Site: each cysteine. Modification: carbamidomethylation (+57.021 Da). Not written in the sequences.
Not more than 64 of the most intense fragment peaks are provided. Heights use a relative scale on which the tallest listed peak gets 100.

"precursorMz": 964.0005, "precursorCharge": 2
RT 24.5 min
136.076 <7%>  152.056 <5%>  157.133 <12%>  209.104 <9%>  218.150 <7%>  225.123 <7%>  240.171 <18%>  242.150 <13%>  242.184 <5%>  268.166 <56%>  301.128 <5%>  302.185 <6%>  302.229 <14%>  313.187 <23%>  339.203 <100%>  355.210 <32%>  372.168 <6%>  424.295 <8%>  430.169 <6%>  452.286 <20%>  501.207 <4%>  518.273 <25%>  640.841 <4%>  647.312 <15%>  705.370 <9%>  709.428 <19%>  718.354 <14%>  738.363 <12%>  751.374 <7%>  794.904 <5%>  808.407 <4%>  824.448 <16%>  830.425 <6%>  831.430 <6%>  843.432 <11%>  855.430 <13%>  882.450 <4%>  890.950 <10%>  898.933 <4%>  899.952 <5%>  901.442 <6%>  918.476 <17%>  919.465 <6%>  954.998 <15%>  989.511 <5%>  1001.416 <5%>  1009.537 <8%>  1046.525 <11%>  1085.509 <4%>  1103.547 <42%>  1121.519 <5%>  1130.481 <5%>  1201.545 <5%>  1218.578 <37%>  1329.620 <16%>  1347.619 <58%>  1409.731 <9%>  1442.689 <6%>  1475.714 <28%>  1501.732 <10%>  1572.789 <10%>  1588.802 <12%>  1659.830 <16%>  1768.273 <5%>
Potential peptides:
1. [+26.0157]-LQALKEDGGASLAEYHAK (85%)
2. something else (15%)
Modified residues: an acetaldehyde adduct on the N-terminus | Error: +0.9 ppm | Explained intensity: 84% | Backbone bonds with an ion: 16 of 17 | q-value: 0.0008 | Protein match: Apolipoprotein A-I (APOA1, A0A452S0P0) | Position in protein: 201-218 | Observed mass: 1925.986 Da | Stretches of unproven order: L1-Q2
Ions assigned: [(218.150, "y2"), (355.210, "y3"), (518.273, "y4"), (647.312, "y5"), (718.354, "y6"), (831.430, "y7"), (918.476, "y8"), (989.511, "y9"), (1046.525, "y10"), (1103.547, "y11"), (1218.578, "y12"), (1347.619, "y13"), (1475.714, "y14"), (738.363, "y14^2"), (1588.802, "y15"), (794.904, "y15^2"), (1659.830, "y16"), (830.425, "y16^2"), (268.166, "b2"), (339.203, "b3"), (452.286, "b4"), (709.428, "b6"), (824.448, "b7"), (1009.537, "b10"), (640.841, "b13^2"), (1409.731, "b14"), (705.370, "b14^2"), (1572.789, "b15"), (855.430, "b16^2"), (890.950, "b17^2"), (901.442, "y8-NH3"), (1201.545, "y12-NH3"), (1329.620, "y13-H2O"), (240.171, "a2"), (424.295, "a4"), (954.998, "parent-H2O^2"), (209.104, "internal HA"), (301.128, "internal YH"), (313.187, "internal QAL"), (372.168, "internal YHA"), (430.169, "internal EYH"), (501.207, "internal AEYH"), (136.076, "Y immonium")]

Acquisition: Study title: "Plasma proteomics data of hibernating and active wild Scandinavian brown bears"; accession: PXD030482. The sample comes from Ursus arctos arctos. Experimental condition: material: blood plasma (EDTA); extract: 50K MWCO filter permeate. Digestion was done with trypsin. Which instrument and fragmentation? Q Exactive HF and HCD.